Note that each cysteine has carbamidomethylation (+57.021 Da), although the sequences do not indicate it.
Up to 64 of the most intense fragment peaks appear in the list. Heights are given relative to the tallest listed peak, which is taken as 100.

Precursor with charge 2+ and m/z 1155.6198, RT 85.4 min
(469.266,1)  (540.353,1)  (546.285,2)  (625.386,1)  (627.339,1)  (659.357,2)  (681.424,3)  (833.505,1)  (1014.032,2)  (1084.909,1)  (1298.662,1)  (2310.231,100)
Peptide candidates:
1. LGIGQVIEGWDEGIALLQVGDK (prob. 60%)
Observed mass: 2309.225 Da
Identified fragments: 546.285 -> y5, 1014.032 -> y19++, 681.424 -> b7, 2310.231 -> p

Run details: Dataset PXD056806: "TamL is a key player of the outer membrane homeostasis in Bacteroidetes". The sample comes from Flavobacterium johnsoniae. Experimental condition: medium: CYE medium. Protease for the digest: trypsin. Measured on timsTOF Pro.